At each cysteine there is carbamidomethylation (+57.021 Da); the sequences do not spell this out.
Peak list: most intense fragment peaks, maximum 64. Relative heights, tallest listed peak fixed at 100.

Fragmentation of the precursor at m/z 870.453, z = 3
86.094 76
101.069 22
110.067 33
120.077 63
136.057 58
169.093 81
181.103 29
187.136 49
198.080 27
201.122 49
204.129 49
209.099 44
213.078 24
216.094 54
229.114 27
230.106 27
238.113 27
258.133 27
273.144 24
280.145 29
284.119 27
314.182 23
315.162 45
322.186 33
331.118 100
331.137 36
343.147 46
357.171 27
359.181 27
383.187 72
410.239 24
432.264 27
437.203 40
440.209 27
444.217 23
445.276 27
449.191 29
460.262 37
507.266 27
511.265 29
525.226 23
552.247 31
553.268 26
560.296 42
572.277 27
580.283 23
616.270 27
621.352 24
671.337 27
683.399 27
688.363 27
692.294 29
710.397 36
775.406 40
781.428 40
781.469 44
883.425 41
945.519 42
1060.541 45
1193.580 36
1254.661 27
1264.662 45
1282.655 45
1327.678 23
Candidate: LGFAIAHALDDSAPAVDGLSQDLQGK, 0.90
PTMs: none; Chemical formula: C114H181N31O39; Calculated monoisotopic mass: 2608.3133 Da; Intensity explained: 24%; Cleavages seen: 8 of 25; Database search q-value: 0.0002
Peak annotations:
- imm. L/I, 86.094
- y3-H2O, 314.182
- y3-NH3, 315.162
- int IAH, 322.186
- y4, 445.276
- y5, 560.296
- y6-NH3, 671.337
- y6, 688.363
- b7, 710.397
- y7, 775.406
- b8, 781.428
- y10, 1060.541
- b12-H2O, 1193.580
- b13, 1282.655
- y13, 1327.678

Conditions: This one is from Klebsiella pneumoniae. Sample conditions: extract: phosphopeptide enrichment. Digestion protease: trypsin. Mass spectrometer used: TripleTOF 5600.